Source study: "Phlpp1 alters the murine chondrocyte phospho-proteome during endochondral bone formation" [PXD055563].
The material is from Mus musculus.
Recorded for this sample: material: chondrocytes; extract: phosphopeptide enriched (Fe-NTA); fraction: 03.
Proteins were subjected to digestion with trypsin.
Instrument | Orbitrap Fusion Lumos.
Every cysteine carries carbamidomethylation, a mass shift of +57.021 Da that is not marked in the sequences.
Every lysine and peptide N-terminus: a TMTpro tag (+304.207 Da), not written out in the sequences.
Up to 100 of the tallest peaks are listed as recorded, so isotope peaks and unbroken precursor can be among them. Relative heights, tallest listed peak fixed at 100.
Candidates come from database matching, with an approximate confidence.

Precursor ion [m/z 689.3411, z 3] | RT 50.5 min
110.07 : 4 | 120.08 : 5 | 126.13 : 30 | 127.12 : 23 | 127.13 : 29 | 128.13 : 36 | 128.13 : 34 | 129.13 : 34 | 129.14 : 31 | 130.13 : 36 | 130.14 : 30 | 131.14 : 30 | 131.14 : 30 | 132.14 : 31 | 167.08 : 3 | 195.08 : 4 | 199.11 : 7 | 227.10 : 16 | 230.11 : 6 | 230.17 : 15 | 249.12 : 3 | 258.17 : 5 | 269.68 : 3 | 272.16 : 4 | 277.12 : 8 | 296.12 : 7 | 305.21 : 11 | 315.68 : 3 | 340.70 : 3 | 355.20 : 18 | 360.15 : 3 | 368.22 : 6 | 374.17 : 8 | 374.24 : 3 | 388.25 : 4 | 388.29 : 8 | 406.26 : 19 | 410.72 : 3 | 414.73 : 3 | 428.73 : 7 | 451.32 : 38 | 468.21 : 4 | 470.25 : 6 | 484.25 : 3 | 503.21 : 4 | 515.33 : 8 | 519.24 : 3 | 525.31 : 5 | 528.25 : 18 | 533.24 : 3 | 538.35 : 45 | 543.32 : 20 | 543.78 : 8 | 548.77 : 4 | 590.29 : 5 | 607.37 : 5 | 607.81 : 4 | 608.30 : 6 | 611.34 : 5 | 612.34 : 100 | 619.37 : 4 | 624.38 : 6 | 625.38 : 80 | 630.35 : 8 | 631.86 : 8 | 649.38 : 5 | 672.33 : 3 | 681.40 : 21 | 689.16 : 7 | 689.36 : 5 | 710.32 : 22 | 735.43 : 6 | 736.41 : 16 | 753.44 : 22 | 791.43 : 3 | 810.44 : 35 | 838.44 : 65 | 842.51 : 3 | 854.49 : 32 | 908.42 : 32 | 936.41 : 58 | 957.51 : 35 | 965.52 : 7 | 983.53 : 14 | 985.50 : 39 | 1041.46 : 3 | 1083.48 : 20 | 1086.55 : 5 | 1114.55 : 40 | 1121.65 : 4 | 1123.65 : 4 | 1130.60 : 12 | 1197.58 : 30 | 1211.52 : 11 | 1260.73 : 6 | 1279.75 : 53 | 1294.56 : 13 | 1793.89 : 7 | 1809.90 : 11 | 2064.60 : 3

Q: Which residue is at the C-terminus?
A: Lysine (K).

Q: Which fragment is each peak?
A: 451.32 -> y1 +K, 538.35 -> y2 +S, 269.68 -> y2²⁺, 625.38 -> y3 +S, 753.44 -> y4 +Q, 854.49 -> y5 +T, 983.53 -> y6 +E, 1130.60 -> y7 +F, 406.26 -> b1 +T, 543.32 -> b2 +H, 272.16 -> b2²⁺, 710.32 -> b3 +S[Phospho], 936.41 -> b5 +PE, 1083.48 -> b6 +F, 607.37 -> y3-H2O, 735.43 -> y4-H2O, 736.41 -> y4-NH3, 368.22 -> y4-H2O²⁺, 965.52 -> y6-H2O, 525.31 -> b2-H2O, 612.34 -> b3-H3PO4, 355.20 -> b4-H3PO4²⁺, 838.44 -> b5-H3PO4, 985.50 -> b6-H3PO4, 533.24 -> b6-H2O²⁺, 1114.55 -> b7-H3PO4, 608.30 -> b8-H3PO4²⁺, 672.33 -> b9-H3PO4²⁺, 515.33 -> a2, 908.42 -> a5, 199.11 -> int PE-CO, 227.10 -> int PE, 230.11 -> int TQ, 249.12 -> int EF-CO, 277.12 -> int EF, 374.17 -> int PEF, 503.21 -> int PEFE, 110.07 -> imm(H), 120.08 -> imm(F), 305.21 -> tag ion, 126.13 -> reporter ion, 127.12 -> reporter ion, 127.13 -> reporter ion, 128.13 -> reporter ion, 128.13 -> reporter ion, 129.13 -> reporter ion, 129.14 -> reporter ion, 130.13 -> reporter ion, 130.14 -> reporter ion, 131.14 -> reporter ion, 131.14 -> reporter ion, 132.14 -> reporter ion

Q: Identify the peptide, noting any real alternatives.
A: THS[Phospho]PEFETQSSK
Confidence: 99%

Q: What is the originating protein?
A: Zinc finger protein 768 (Znf768, Q8R0T2), residues 189 to 200; it is shared, with other genes numbering 1.

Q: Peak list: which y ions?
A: y1, y2, y3, y4, y5, y6 and y7.

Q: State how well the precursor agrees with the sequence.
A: Error 0.0 ppm vs. calculated m/z 689.3411.

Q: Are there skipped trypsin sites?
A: No missed cleavages.